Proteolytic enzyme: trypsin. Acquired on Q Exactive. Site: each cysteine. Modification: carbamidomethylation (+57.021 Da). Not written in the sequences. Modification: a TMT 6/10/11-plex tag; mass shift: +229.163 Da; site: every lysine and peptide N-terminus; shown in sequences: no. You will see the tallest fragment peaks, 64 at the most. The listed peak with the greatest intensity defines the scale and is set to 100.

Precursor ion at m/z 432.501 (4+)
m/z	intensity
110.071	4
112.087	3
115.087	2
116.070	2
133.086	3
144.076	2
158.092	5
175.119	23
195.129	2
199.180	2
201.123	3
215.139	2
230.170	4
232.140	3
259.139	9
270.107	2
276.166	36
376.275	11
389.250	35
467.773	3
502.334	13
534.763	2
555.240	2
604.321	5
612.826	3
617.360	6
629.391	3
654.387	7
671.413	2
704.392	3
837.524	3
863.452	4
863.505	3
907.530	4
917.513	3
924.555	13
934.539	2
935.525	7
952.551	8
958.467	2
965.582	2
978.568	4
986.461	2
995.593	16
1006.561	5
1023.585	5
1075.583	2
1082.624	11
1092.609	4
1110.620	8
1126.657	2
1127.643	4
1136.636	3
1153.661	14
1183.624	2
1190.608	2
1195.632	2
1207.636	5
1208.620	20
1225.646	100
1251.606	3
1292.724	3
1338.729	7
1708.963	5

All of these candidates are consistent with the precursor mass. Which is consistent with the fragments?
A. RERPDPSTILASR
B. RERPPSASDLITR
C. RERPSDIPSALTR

RERPPSASDLITR, labeled B. Matched b and y ion counts: 2 for A, 13 for B and 6 for C.

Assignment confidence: firm
Identified fragments: imm R-NH3 (112.087); y1-NH3 (158.092); y1 (175.119); y3++ (195.129); IT internal (215.139); whole tag (230.170); y2-NH3 (259.139); y2 (276.166); y3 (389.250); b6-H2O++ (467.773); y4 (502.334); PPSASD internal (555.240); b9-H2O++ (604.321); y5 (617.360); b3-NH3 (654.387); b3 (671.413); y6 (704.392); a6 (924.555); b6-H2O (934.539); b6-NH3 (935.525); b6 (952.551); a7 (995.593); b7-NH3 (1006.561); b7 (1023.585); a8 (1082.624); b8-H2O (1092.609); b8 (1110.620); y11-NH3 (1195.632); b9-H2O (1207.636); b9-NH3 (1208.620); b9 (1225.646); b10 (1338.729)